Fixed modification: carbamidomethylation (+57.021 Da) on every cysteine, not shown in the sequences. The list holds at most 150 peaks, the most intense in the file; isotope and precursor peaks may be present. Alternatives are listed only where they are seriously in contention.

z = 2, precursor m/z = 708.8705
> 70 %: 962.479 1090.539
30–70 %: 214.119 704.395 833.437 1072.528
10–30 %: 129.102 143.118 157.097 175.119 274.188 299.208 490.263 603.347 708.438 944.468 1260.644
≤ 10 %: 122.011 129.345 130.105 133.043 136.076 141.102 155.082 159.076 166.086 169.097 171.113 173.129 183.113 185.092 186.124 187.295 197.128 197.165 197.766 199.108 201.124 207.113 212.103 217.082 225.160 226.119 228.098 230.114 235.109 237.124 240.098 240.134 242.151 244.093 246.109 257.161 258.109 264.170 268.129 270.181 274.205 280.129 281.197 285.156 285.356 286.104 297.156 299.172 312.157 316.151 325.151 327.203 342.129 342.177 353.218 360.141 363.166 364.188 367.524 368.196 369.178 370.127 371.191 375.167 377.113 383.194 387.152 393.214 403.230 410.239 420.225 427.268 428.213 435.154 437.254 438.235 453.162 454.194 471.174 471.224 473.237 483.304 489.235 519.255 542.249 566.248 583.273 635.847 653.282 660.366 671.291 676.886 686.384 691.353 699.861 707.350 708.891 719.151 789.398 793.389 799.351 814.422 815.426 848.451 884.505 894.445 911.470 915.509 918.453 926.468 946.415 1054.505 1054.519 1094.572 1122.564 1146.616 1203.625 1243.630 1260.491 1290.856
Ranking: {"GVGIQEETLSEVR": "99%"}
Modified residues: none
Calculated monoisotopic mass: 1415.7256 Da
Precursor error: +0.6 ppm
Explained intensity: 78%
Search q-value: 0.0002
Protein: Proteasome activator complex subunit 3 (psme-3, Q95PZ7)
Position in protein: 148-160
Organism: Caenorhabditis elegans
Measured neutral mass: 1415.726 Da
Specificity: one end was not made by the enzyme
Stretches of unproven order: G1-V2
Assigned peaks:
129.102  a2
130.105  a2 iso1
143.118  int(GI-CO)
157.097  b2
171.113  int(GI)
173.129  int(LS-CO)
175.119  y1
183.113  int(LS-H2O)
186.124  a3
201.124  int(LS)
214.119  b3
217.082  int(SE)
230.114  int(QE-CO)
240.098  int(QE-H2O)
242.151  int(IQ)
257.161  y2-NH3
258.109  int(QE)
270.181  int(VGI)
274.188  y2
299.172  int(GIQ)
299.208  a4
316.151  int(SEV)
327.203  b4
342.129  int(EET-H2O)
360.141  int(EET)
371.191  int(IQE)
387.152  int(QEE)
403.230  y3
428.213  int(GIQE)
437.254  b5-H2O
438.235  b5-NH3
473.237  y4-NH3
490.263  y4
603.347  y5
686.384  y6-H2O
699.861  precursor-H2O++
704.395  y6
815.426  y7-H2O
833.437  y7
944.468  y8-H2O
962.479  y8
1072.528  y9-H2O
1090.539  y9
1203.625  y10
1260.644  y11

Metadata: The sample was taken from Caenorhabditis elegans. The digest was prepared with chymotrypsin.